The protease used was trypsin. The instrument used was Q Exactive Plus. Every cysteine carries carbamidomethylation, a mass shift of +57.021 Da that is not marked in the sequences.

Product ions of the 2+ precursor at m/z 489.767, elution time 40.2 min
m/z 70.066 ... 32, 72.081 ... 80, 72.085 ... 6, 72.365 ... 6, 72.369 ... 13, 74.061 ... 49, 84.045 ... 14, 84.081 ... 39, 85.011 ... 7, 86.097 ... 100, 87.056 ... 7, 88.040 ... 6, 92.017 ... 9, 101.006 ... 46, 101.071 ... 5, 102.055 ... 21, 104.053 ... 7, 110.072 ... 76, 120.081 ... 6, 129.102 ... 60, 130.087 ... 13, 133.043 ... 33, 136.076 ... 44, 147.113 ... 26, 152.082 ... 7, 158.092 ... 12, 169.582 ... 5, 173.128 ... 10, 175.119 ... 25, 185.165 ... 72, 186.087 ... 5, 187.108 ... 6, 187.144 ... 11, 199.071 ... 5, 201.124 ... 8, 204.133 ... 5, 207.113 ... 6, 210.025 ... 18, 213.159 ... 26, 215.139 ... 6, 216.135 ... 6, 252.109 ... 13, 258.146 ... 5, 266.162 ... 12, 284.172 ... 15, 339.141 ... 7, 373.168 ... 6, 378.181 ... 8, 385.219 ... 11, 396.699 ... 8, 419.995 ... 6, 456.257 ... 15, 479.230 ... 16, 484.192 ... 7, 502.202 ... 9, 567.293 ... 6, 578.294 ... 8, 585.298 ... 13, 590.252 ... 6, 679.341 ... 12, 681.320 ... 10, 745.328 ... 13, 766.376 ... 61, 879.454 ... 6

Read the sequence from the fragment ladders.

With m/z 489.767 and charge 2+, the precursor has a neutral mass of 977.519 Da.

Start at 19.018 (water plus a proton) and follow the y series from the C-terminus:
y1 147.113: +128.095 = K
y3 378.181: +231.068 = possibly A + C(+57.02)
y4 479.230: +101.049 = T
y5 578.294: +99.064 = V
y6 679.341: +101.047 = T
y7 766.376: +87.035 = S
y8 879.454: +113.078 = L/I
What is left from the last y ion to MH+: 99.07 = V

The steps fix VLSTVT<231.068>K, where a mass stands for residues that they leave open. L = Leu or Ile.

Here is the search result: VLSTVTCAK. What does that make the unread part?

The gap of 231.068 is C[Carbamidomethyl]A, calculated 231.068.
Its calculated mass is 977.522 Da, and the precursor gives 977.519.

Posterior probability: 99%
Peaks accounted for: 147.113: y1 | 378.181: y3 | 479.230: y4 | 578.294: y5 | 679.341: y6 | 766.376: y7 | 879.454: y8 | 213.159: b2 | 129.102: y1-H2O | 130.087: y1-NH3 | 201.124: y2-NH3 | 185.165: a2 | 72.081: V immonium | 74.061: T immonium | 84.081: K-NH3 immonium | 86.097: L/I immonium | 133.043: C(cam) immonium